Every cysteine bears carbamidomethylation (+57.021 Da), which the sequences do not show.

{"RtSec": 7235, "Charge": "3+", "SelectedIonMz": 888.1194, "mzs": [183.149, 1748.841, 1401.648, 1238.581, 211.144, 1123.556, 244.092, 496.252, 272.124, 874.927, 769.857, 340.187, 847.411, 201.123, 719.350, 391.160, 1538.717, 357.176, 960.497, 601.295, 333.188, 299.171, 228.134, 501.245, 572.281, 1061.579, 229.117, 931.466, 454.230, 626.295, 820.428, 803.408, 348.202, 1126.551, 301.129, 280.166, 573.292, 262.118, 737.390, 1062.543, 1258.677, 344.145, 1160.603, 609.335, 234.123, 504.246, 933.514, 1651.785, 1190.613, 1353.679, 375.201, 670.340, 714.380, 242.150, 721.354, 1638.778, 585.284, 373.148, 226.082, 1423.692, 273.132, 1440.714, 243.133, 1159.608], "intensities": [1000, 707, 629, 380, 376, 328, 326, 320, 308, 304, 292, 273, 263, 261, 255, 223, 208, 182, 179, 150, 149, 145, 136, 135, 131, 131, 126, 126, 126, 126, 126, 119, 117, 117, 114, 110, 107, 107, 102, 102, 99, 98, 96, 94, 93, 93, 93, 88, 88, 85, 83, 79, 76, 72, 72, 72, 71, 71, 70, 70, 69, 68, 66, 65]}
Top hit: LSPIENFLPLHYDYLQFAYYR
Estimated confidence: near certain, 99%
Mods: none; Formula: C130H180N28O33; Calculated monoisotopic mass: 2661.3268 Da; Precursor error: +3.6 ppm; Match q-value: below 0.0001; Organism: Homo sapiens; Precursor neutral mass: 2661.336 Da
Annotation:
y3 +YYR 501.245
y4 +A 572.281
y5 +F 719.350
y6 +Q 847.411
y7 +L 960.497
y8 +Y 1123.556
y9 +D 1238.581
y10 +Y 1401.648
y11 +H 1538.717
y11^2 769.857
y12 +L 1651.785
y13 +P 1748.841
y13^2 874.927
y14^2 +L 931.466
y17^2 +ENF 1126.551
b2 +LS 201.123
b3-H2O 280.166
internal PIE 340.187
internal PLH 348.202
internal IEN 357.176
internal ENF-H2O 373.148
internal NFL 375.201
internal ENF 391.160
internal PIEN 454.230
internal IENF 504.246
internal PIENF 601.295
internal PLHYD 626.295
internal PIENFL 714.380

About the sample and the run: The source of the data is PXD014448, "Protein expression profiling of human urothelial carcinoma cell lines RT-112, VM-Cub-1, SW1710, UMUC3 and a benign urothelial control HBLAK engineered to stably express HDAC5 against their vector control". The sample under study is from Homo sapiens. Recorded for this sample: strain: VM-CUB-1; material: cultured cells; genotype: HDAC5 overexpression (lentiviral); health: urothelial carcinoma; medium: DMEM GlutaMAX with 10% fetal calf serum. The protease here was trypsin. Setup: Q Exactive, HCD.